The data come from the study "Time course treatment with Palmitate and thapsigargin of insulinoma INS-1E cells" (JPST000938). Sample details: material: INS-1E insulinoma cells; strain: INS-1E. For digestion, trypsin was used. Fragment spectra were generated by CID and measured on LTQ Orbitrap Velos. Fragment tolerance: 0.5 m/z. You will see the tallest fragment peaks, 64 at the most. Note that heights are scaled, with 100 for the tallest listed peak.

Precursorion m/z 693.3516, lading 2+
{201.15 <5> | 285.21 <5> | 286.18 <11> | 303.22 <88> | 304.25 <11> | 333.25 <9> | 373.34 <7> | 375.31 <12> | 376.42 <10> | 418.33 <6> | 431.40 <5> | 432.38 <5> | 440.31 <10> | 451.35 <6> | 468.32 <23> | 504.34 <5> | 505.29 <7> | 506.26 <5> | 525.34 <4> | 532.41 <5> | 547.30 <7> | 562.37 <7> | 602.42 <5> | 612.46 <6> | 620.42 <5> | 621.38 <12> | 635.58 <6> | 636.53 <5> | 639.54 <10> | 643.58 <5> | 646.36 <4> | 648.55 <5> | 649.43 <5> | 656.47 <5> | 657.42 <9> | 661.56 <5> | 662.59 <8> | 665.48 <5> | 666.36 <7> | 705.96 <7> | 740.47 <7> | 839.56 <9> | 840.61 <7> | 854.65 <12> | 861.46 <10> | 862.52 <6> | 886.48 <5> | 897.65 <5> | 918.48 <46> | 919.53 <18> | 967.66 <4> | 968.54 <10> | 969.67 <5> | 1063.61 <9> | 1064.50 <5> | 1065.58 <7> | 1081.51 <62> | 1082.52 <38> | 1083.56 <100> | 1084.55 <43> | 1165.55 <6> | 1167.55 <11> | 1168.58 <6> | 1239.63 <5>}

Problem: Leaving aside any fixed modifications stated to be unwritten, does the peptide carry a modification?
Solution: Modified: yes (an iTRAQ 8-plex tag on the N-terminus).

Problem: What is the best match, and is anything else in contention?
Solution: (itraq8)-YGSQVEDQR
Certainty: 99%

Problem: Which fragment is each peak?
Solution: 285.21 [y2-H2O+], 286.18 [y2-NH3+], 303.22 [y2+], 418.33 [y3+], 431.40 [y7++], 440.31 [a1+], 468.32 [b1+], 525.34 [b2+], 547.30 [y4+], 612.46 [b3+], 646.36 [y5+], 740.47 [b4+], 839.56 [b5+], 861.46 [y7+], 862.52 [y7+ 13C], 918.48 [y8+], 919.53 [y8+ 13C], 968.54 [b6+], 969.67 [b6+ 13C], 1065.58 [b7-H2O+], 1083.56 [b7+], 1084.55 [b7+ 13C]

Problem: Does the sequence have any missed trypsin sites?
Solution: None.

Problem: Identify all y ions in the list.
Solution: y2, y3, y4, y5, y7 and y8.

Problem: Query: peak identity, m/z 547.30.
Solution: Peak m/z 547.30 -> y4+: the last 4 residues (EDQR), charge 1+.